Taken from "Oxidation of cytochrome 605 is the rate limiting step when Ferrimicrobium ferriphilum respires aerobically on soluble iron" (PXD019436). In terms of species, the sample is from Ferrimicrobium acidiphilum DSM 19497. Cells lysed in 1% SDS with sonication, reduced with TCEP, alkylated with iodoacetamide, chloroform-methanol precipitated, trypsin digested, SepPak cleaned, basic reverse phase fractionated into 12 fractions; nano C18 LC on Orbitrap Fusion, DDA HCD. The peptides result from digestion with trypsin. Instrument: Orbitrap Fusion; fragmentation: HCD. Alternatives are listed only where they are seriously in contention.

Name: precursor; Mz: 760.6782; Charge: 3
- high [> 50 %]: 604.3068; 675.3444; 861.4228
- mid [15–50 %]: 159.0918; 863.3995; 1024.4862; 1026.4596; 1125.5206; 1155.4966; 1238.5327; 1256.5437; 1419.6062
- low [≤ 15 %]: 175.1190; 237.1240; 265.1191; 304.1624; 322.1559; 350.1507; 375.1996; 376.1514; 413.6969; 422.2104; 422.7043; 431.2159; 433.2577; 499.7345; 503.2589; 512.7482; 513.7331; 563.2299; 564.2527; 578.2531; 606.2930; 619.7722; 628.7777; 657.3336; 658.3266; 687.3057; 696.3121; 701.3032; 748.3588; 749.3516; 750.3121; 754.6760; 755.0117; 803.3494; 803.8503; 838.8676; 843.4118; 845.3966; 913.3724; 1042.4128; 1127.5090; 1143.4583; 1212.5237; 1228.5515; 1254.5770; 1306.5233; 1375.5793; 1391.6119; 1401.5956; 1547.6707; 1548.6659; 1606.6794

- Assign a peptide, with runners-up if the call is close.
  1) IYREGEDYETYWATQAER (prob. 0.99)

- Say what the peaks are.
  - 175.12: y_1
- 304.16: y_2
- 375.20: y_3
- 503.26: y_4
- 604.31: y_5
- 675.34: y_6
- 861.42: y_7
- 431.22: y_7++
- 1024.49: y_8
- 512.75: y_8++
- 1254.58: y_10
- 433.26: b_3
- 748.36: b_6
- 863.40: b_7
- 1026.46: b_8
- 513.73: b_8++
- 1155.50: b_9
- 578.25: b_9++
- 1256.54: b_10
- 628.78: b_10++
- 1419.61: b_11
- 803.35: b_12++
- 838.87: b_13++
- 657.33: y_6-H2O
- 843.41: y_7-H2O
- 422.21: y_7-H2O++
- 422.70: y_7-NH3++
- 1238.53: b_10-H2O
- 619.77: b_10-H2O++
- 1401.60: b_11-H2O
- 701.30: b_11-H2O++
- 1127.51: a_9
- 1228.55: a_10
- 1391.61: a_11
- 754.68: prec-H2O+++
- 755.01: prec-NH3+++
- 237.12: internal TY-CO
- 265.12: internal TY
- 322.16: internal YW-CO
- 350.15: internal YW
- 159.09: imm W
- 803.85: b_12++ 13C

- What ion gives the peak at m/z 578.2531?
  m/z 578.2531 is labelled b_9++, which refers to the first 9 residues (IYREGEDYE), charge 2+.

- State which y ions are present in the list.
  y1, y2, y3, y4, y5, y6, y7, y8 and y10.

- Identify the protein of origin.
  Acetate--CoA ligase (acsA2, A0A0D8FRT3), residues 35 to 52.